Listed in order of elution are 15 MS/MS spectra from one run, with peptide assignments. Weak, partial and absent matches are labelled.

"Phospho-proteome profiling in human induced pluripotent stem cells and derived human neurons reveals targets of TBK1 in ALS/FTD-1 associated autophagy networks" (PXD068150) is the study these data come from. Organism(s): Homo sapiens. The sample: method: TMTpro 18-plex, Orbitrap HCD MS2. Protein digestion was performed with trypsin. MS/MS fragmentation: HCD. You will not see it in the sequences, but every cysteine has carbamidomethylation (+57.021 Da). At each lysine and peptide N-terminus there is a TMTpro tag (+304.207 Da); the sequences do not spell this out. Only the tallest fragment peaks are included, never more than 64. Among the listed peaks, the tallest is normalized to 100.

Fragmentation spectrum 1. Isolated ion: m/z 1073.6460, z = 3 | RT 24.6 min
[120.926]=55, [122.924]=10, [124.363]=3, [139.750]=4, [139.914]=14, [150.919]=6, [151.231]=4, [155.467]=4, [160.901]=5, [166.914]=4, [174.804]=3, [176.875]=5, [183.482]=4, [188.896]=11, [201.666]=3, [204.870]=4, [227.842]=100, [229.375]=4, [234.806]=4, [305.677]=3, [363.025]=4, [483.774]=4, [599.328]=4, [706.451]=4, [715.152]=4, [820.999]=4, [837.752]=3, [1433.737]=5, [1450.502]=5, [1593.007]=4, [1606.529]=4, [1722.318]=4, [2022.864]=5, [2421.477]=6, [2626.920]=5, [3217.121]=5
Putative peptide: unidentified

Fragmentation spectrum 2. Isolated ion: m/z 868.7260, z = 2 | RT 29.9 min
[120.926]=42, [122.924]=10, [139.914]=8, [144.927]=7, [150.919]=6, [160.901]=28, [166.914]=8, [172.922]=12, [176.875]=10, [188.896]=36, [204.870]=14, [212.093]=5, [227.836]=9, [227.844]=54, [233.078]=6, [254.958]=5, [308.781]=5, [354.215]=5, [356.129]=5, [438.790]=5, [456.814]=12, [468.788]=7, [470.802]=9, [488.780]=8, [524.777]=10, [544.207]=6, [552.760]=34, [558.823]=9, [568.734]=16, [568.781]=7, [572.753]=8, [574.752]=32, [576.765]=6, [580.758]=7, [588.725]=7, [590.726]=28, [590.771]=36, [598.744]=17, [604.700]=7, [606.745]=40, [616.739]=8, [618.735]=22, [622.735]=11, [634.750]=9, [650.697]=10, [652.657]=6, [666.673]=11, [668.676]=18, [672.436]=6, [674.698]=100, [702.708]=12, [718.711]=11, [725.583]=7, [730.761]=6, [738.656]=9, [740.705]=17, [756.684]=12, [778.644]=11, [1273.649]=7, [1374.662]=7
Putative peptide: no reliable match

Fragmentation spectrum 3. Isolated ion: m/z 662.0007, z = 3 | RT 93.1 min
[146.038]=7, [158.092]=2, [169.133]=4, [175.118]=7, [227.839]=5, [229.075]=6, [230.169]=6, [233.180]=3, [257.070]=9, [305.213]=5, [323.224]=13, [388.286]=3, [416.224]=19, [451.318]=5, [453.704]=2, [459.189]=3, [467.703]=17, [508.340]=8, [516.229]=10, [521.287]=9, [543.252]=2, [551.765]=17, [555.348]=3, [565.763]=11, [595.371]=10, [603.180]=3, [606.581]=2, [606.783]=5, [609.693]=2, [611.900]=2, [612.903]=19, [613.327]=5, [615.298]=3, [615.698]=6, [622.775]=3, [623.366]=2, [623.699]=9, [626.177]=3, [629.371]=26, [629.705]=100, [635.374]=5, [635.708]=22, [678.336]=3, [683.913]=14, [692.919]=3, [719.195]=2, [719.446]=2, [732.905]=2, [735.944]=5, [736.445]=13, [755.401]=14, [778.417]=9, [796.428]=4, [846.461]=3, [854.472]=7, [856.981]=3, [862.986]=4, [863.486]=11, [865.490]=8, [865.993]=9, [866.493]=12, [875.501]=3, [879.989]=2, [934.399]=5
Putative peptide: no reliable match

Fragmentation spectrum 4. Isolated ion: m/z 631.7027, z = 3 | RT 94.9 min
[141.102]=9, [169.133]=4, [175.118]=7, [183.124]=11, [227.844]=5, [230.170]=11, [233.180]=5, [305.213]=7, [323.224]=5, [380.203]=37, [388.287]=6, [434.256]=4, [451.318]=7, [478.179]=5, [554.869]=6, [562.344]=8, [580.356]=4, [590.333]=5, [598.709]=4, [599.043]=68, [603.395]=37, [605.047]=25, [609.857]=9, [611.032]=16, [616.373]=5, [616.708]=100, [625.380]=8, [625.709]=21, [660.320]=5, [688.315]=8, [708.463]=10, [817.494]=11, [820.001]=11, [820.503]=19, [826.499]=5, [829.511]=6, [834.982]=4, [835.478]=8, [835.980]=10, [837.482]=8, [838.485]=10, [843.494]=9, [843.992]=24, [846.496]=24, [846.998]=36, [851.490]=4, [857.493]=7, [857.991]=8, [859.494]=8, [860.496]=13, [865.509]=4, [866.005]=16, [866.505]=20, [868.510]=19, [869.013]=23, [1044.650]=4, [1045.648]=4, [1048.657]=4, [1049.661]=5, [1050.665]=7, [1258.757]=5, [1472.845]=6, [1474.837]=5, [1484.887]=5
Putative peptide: no peptide assigned

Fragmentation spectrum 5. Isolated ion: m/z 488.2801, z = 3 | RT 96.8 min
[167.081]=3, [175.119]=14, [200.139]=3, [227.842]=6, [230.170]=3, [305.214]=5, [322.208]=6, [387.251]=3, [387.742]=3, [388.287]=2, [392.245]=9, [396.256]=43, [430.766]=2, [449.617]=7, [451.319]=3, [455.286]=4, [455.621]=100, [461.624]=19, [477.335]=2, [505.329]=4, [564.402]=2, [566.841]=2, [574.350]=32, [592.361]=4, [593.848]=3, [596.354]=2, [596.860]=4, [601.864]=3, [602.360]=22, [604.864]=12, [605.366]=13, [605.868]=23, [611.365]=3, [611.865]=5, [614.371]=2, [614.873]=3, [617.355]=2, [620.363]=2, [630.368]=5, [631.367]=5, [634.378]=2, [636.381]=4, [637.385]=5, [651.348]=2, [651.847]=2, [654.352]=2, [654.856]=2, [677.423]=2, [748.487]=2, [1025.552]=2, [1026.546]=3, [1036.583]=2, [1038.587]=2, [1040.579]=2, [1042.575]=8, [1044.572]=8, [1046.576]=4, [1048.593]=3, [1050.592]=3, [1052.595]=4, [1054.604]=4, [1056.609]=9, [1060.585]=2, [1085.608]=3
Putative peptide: SLS(+79.97)PSKR (confidence 35%)
Assigned peaks: 455.621 -> parent-H3PO4+++, 396.256 -> y4++, 574.350 -> b3-H3PO4+, 175.119 -> y1+, 392.245 -> b1+, 305.214 -> tag ion, 505.329 -> b2+, 387.742 -> y4-NH3++, 387.251 -> y4-H2O++, 677.423 -> y3-NH3+, 430.766 -> y5-H3PO4++, 477.335 -> a2+

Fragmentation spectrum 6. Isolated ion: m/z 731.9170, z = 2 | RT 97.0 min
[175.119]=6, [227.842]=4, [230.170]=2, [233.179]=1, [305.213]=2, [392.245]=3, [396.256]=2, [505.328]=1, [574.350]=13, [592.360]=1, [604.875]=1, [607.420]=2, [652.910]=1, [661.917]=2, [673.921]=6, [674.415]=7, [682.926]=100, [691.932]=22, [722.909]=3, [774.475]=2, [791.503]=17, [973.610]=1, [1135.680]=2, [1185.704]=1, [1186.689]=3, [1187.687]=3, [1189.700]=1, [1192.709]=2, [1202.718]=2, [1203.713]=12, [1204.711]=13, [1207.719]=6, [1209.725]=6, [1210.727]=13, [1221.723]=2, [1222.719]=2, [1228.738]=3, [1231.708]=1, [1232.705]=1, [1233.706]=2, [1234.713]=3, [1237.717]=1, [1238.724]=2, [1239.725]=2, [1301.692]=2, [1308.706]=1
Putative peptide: SLS(+79.97)PSKR (confidence 75%)
Assigned peaks: 682.926 -> parent-H3PO4++, 791.503 -> y4+, 574.350 -> b3-H3PO4+, 175.119 -> y1+, 392.245 -> b1+, 722.909 -> parent-H2O++, 396.256 -> y4++, 607.420 -> y2+, 305.213 -> tag ion, 774.475 -> y4-NH3+, 505.328 -> b2+, 973.610 -> y6-H3PO4+

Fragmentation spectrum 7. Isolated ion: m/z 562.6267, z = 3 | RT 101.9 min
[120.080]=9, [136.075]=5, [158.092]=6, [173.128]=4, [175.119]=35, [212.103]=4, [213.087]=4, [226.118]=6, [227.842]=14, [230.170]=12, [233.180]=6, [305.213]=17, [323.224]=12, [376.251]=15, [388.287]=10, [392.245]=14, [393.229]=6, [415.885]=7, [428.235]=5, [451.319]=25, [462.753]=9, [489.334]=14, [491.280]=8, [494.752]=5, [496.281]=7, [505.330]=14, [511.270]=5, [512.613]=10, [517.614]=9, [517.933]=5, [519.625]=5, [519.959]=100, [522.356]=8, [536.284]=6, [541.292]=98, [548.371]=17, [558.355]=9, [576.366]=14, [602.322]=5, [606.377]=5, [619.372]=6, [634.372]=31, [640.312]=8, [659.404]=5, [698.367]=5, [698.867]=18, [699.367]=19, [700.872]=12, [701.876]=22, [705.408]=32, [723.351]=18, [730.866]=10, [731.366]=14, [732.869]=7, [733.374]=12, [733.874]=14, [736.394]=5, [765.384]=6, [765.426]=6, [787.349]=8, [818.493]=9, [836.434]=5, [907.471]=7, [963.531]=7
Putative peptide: SIEALM(+15.99)EM(+15.99)NRR (confidence 65%)
Assigned peaks: 541.292 -> parent-CH4SO+++, 175.119 -> y1+, 705.408 -> b4+, 634.372 -> b3+, 305.213 -> tag ion, 392.245 -> b1+, 505.330 -> b2+, 818.493 -> b5+, 158.092 -> y1-NH3+, 428.235 -> y3-NH3+, 606.377 -> a3+

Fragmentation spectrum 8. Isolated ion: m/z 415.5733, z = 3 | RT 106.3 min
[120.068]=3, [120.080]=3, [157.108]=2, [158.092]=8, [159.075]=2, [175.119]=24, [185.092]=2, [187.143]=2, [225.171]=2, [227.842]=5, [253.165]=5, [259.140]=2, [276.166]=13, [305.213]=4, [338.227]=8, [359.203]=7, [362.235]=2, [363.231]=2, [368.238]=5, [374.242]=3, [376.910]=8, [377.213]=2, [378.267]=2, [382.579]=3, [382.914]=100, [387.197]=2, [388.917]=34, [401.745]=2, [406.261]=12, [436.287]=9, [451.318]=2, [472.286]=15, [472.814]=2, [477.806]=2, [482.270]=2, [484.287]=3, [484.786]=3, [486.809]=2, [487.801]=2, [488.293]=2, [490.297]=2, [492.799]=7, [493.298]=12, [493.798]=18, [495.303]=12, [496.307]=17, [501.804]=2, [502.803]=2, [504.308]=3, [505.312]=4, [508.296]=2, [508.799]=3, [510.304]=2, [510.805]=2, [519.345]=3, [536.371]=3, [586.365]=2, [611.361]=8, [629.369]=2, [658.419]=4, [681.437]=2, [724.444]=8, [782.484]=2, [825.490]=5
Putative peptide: TLRIT(+79.97)TR (confidence 70%)
Assigned peaks: 382.914 -> parent-H3PO4+++, 175.119 -> y1+, 472.286 -> y4-H3PO4+, 276.166 -> y2+, 406.261 -> b1+, 436.287 -> b5-H3PO4++, 338.227 -> b3++, 158.092 -> y1-NH3+, 359.203 -> y3-H3PO4+, 305.213 -> tag ion, 658.419 -> b3-NH3+, 519.345 -> b2+, 378.267 -> a1+, 486.809 -> b6-H3PO4++, 259.140 -> y2-NH3+, 157.108 -> y1-H2O+

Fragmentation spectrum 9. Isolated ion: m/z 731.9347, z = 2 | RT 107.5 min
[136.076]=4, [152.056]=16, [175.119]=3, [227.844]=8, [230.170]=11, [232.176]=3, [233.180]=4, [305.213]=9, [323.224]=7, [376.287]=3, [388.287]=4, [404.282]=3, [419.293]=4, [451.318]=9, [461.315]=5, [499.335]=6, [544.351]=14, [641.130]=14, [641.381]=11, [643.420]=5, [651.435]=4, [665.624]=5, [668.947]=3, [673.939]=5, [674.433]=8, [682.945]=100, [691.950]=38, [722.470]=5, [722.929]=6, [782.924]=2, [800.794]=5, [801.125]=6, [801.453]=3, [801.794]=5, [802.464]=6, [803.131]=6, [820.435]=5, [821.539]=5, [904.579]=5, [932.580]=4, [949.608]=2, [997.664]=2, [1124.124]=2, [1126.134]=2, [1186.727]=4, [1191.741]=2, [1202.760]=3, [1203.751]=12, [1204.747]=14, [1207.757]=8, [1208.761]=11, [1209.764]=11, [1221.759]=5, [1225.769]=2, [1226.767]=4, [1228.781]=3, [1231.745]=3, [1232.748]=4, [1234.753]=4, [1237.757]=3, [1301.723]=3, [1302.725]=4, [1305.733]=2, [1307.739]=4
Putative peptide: RT(+79.97)VASIK (confidence 80%)
Assigned peaks: 682.945 -> parent-H3PO4++, 544.351 -> b2-H3PO4+, 305.213 -> tag ion, 451.318 -> y1+, 722.929 -> parent-H2O++, 821.539 -> y5+, 722.470 -> y4+, 643.420 -> b3-H3PO4+, 904.579 -> y6-H3PO4+, 461.315 -> b1+, 651.435 -> y3+

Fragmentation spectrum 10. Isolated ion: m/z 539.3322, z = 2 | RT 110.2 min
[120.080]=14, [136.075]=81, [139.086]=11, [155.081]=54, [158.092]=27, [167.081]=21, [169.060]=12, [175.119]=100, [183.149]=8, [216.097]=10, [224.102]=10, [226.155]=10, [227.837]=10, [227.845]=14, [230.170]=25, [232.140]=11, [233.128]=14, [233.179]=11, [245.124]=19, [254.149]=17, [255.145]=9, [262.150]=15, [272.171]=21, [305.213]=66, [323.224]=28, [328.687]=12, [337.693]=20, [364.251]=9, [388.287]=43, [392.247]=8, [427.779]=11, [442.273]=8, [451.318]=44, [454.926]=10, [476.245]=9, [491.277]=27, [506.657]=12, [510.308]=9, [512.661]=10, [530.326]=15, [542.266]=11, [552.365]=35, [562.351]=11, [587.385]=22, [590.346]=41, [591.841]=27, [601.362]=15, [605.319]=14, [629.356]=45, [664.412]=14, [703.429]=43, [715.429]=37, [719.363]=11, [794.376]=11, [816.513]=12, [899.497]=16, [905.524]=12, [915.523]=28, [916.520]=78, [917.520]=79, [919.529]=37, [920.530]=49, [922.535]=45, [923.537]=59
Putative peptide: GEVLISR (confidence 35%); alternatively GEVLLSR (confidence 35%)
The I/L forms fit the peaks equally well.
Assigned peaks (top candidate): 175.119 -> y1+, 305.213 -> tag ion, 703.429 -> b4+, 590.346 -> b3+, 491.277 -> b2+, 158.092 -> y1-NH3+, 587.385 -> y5+, 245.124 -> y2-NH3+, 530.326 -> parent-H2O++, 262.150 -> y2+, 816.513 -> b5+, 562.351 -> a3+

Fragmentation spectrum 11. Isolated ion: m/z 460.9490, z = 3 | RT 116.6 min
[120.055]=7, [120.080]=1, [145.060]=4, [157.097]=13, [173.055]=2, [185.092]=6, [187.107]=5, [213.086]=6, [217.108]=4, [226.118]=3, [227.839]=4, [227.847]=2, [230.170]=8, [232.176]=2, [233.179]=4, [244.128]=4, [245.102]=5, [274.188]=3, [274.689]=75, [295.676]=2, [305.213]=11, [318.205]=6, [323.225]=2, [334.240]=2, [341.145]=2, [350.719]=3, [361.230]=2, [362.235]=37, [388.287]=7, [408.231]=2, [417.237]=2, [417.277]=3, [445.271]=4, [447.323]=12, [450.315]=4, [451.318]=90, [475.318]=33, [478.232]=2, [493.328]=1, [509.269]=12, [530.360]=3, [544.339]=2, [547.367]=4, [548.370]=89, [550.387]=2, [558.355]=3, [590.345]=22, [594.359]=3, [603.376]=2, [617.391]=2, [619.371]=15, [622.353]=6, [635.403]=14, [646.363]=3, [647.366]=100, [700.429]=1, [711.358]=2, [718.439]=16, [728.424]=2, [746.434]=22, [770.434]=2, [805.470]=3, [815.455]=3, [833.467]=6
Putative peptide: NSIVDPK (confidence 45%)
Assigned peaks: 451.318 -> y1+, 548.370 -> y2+, 274.689 -> y2++, 718.439 -> b4+, 619.371 -> b3+, 305.213 -> tag ion, 213.086 -> internal DP, 833.467 -> b5+, 185.092 -> internal DP-CO, 815.455 -> b5-H2O+, 805.470 -> a5+, 530.360 -> y2-H2O+, 700.429 -> b4-H2O+

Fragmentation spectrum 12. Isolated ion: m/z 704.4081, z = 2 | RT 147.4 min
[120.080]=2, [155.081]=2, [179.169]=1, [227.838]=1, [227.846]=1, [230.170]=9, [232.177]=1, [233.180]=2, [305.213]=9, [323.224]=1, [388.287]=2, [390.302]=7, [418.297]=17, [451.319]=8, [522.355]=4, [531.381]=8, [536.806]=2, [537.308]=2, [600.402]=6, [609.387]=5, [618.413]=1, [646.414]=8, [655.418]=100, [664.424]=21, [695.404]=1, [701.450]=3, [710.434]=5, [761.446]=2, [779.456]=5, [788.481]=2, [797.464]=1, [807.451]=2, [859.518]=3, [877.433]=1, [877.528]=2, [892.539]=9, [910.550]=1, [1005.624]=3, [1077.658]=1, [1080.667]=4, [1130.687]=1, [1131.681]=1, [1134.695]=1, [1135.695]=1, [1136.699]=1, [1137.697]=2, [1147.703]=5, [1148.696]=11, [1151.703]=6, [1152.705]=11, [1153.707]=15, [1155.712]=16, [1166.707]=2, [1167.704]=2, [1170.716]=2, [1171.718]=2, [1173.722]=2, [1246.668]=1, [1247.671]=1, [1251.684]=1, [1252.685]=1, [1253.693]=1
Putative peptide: LLS(+79.97)TSAK (confidence 90%); alternatively LLST(+79.97)SAK (confidence 5%)
Positional isomers that this scan does not fully resolve.
Assigned peaks (top candidate): 655.418 -> parent-H3PO4++, 418.297 -> b1+, 305.213 -> tag ion, 892.539 -> y6-H3PO4+, 451.319 -> y1+, 531.381 -> b2+, 390.302 -> a1+, 600.402 -> b3-H3PO4+, 710.434 -> y4+, 779.456 -> y5-H3PO4+, 609.387 -> y3+, 522.355 -> y2+, 859.518 -> b6-H3PO4+, 701.450 -> b4-H3PO4+, 788.481 -> b5-H3PO4+, 695.404 -> parent-H2O++, 877.433 -> y5+

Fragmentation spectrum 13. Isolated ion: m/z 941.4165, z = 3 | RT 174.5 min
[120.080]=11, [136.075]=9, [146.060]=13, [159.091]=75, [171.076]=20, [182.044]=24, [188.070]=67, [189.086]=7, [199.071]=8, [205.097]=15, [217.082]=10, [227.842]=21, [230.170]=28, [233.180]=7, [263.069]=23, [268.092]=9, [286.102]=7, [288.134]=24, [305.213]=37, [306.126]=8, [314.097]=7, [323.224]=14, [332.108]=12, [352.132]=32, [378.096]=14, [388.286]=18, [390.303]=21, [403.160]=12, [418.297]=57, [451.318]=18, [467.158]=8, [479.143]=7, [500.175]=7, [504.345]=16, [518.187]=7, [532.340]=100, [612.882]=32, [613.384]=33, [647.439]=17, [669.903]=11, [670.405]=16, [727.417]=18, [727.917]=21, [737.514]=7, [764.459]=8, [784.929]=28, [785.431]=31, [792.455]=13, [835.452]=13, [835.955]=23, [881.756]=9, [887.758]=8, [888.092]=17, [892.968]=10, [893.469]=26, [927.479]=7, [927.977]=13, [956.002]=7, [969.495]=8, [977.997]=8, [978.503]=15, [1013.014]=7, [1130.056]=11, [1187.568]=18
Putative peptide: LNPYKNDDTDS(+79.97)TSTDDM(+15.99)W (confidence 80%); alternatively LNPYKNDDTDST(+79.97)STDDM(+15.99)W (confidence 10%); alternatively LNPYKNDDTDSTS(+79.97)TDDM(+15.99)W (confidence 5%)
Positional isomers that this scan does not fully resolve.
Assigned peaks (top candidate): 532.340 -> b2+, 159.091 -> immonium W, 418.297 -> b1+, 305.213 -> tag ion, 613.384 -> b5++ 13C, 612.882 -> b5++, 352.132 -> y2+, 785.431 -> b8++ 13C, 784.929 -> b8++, 288.134 -> y2-CH4SO+, 835.955 -> b9++ 13C, 727.917 -> b7++ 13C, 390.303 -> a1+, 727.417 -> b7++, 504.345 -> a2+, 670.405 -> b6++ 13C, 978.503 -> b12-H3PO4++ 13C, 205.097 -> y1+, 378.096 -> internal DDM(+15.99), 835.452 -> b9++, 927.977 -> b11-H3PO4++ 13C, 792.455 -> b4+, 403.160 -> y3-CH4SO+, 332.108 -> internal DDT, 669.903 -> b6++, 892.968 -> b10++, 136.075 -> immonium Y, 977.997 -> b12-H3PO4++, 764.459 -> a4+, 467.158 -> y3+, 927.479 -> b11-H3PO4++, 314.097 -> internal DDT-H2O, 479.143 -> internal TDDM(+15.99), 518.187 -> y4-CH4SO+

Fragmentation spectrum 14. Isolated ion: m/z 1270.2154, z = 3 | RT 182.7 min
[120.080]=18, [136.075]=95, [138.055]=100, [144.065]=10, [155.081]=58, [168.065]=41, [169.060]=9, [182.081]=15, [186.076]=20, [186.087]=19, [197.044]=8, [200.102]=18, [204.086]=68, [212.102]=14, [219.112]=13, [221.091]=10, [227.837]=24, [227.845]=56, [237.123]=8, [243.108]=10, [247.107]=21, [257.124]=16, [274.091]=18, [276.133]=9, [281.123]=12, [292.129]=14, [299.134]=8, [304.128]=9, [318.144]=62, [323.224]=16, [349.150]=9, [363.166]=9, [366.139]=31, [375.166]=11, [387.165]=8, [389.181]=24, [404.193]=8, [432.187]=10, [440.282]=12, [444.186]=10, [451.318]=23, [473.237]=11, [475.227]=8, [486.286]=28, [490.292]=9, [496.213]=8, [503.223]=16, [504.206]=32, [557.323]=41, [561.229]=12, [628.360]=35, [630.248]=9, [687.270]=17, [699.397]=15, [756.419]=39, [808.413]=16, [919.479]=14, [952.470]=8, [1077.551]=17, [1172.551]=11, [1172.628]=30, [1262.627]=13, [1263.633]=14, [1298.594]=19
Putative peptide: no reliable match

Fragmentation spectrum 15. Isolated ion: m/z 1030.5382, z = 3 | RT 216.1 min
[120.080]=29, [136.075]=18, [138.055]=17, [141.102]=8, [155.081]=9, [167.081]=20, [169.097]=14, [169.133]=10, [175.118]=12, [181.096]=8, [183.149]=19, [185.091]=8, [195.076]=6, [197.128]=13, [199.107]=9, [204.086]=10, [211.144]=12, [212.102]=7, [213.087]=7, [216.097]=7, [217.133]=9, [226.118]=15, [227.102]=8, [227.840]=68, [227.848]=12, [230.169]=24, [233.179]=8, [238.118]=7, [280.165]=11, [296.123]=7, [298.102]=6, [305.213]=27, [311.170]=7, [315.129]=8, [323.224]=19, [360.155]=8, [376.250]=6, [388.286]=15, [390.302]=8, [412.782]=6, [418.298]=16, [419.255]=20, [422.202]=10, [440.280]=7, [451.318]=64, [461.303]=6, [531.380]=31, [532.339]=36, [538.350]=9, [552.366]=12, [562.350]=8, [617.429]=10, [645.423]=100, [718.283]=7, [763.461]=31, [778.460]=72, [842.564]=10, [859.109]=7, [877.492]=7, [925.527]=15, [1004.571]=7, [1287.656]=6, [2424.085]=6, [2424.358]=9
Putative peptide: NLIPFDQM(+15.99)TIEDLNEAFPETK (confidence 90%)
Assigned peaks: 645.423 -> b3+, 778.460 -> y4+, 451.318 -> y1+, 532.339 -> b2+, 120.080 -> immonium F, 305.213 -> tag ion, 419.255 -> b1+, 925.527 -> y5+, 552.366 -> y2+, 617.429 -> a3+, 360.155 -> internal PFD, 315.129 -> internal NEA, 1004.571 -> b6+